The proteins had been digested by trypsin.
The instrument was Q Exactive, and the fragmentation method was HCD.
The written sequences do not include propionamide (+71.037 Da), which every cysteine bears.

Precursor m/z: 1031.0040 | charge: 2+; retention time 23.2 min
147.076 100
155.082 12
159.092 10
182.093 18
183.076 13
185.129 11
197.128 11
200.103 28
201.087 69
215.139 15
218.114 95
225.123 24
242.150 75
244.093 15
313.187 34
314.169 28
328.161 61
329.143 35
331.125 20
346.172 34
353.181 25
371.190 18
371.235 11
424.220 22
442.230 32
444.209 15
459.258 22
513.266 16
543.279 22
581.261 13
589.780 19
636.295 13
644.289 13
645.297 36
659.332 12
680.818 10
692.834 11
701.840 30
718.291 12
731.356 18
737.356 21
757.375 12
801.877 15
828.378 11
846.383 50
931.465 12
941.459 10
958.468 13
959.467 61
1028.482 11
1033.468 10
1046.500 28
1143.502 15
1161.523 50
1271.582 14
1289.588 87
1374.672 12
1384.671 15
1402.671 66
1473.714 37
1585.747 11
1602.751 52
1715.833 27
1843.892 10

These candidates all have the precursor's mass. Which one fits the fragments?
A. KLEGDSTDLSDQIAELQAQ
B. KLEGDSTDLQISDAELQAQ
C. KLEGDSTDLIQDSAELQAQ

Answer: A

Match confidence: very high
Labelled peaks: 147.076 y1, 185.129 int(IA), 200.103 y2-H2O, 201.087 y2-NH3, 218.114 y2, 242.150 int(QI), 244.093 int(DQ), 313.187 int(QIA), 314.169 int(IAE), 328.161 y3-H2O, 329.143 y3-NH3, 331.125 int(SDQ), 346.172 y3, 353.181 int(ELQ-H2O), 371.190 int(ELQ), 442.230 y4-NH3, 444.209 int(LSDQ), 459.258 y4, 543.279 b5, 581.261 b11^2, 636.295 b12-H2O^2, 645.297 b12^2, 659.332 y6, 692.834 b13-H2O^2, 701.840 b13^2, 731.356 b7, 737.356 b14^2, 801.877 b15^2, 828.378 b8-H2O, 846.383 b8, 941.459 b9-H2O, 959.467 b9, 1028.482 b10-H2O, 1046.500 b10, 1161.523 b11, 1271.582 b12-H2O, 1289.588 b12, 1374.672 a13, 1384.671 b13-H2O, 1402.671 b13, 1473.714 b14, 1602.751 b15, 1715.833 b16, 1843.892 b17